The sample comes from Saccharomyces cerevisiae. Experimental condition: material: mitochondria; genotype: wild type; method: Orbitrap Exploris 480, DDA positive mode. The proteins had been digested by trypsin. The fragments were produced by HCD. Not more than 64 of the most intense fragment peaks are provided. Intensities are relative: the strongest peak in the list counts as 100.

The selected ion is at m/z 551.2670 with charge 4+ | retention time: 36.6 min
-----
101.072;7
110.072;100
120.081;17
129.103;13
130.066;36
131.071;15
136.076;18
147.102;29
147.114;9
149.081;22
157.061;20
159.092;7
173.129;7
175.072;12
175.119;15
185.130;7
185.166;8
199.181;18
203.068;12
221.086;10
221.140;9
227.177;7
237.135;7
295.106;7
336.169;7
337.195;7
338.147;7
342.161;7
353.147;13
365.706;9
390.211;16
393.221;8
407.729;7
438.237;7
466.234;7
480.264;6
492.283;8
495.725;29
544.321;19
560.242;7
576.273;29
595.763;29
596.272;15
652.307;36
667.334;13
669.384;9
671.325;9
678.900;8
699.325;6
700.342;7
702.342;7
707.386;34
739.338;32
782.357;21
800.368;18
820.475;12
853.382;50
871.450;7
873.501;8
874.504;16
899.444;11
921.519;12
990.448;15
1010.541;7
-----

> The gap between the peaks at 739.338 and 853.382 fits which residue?
Observed difference: 114.044. Matching residue: asparagine (N). Residue mass: 114.043.

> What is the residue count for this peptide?
20 amino acid residues.

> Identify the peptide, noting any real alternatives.
SDGRPWTVIAEHNYGEGSAR, 99%

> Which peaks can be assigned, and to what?
110.072: H immonium | 853.382: y8 | 652.307: y12++ | 739.338: y7 | 595.763: y11++ | 495.725: y9++ | 576.273: y6 | 782.357: b7-H2O | 800.368: b7 | 136.076: Y immonium | 390.211: y4 | 990.448: y9 | 175.119: y1 | 667.334: y18+++ | 175.072: a2 | 203.068: b2 | 899.444: b8 | 671.325: a6 | 560.242: y10++ | 185.130: internal IA | 338.147: internal AEH | 159.092: W immonium | 871.450: a8 | 699.325: b6
Probable second peptide in the scan: TGHALLHTLYGQALR, 3+, precursor 550.98. Ions: 544.321: y5 | 707.386: y6 | 820.475: y7 | 921.519: y8